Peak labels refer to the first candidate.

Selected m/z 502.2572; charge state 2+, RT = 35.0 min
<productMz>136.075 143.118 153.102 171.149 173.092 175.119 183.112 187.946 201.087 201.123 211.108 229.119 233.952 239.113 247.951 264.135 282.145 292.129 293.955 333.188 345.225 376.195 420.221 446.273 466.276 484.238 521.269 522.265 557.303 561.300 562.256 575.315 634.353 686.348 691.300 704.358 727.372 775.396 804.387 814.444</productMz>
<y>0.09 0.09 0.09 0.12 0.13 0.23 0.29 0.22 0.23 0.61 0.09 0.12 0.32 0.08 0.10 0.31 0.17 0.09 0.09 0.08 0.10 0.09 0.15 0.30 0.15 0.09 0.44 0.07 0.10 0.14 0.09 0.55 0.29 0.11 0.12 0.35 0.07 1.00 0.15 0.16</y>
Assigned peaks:
- 173.092: int(AE-CO)
- 175.119: y1
- 201.087: int(AE)
- 201.123: a2
- 211.108: b2-H2O
- 229.119: b2
- 282.145: b3-H2O
- 345.225: y3
- 446.273: y4
- 557.303: y5-H2O
- 575.315: y5
- 686.348: y6-H2O
- 704.358: y6
- 775.396: y7
Plausible peptides:
1. EVAEETGIR (prob. 0.99)
Modifications: none; Elemental formula: C41H70N12O17; Mass error: +1.7 ppm; Cleavages seen: 6 of 8; Species: Mycobacterium tuberculosis; Neutral mass: 1002.500 Da; Residues whose order the peaks leave open: E1-V2, G7-I8
Likely interfering peptide: VVIEADGGSR/2 at m/z 501.77, with y4 376.195, y6 562.256, y7 691.300, y8 804.387

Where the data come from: Derived from Mycobacterium tuberculosis H37Rv. Proteins were proteolysed with trypsin. Which instrument? Orbitrap Eclipse.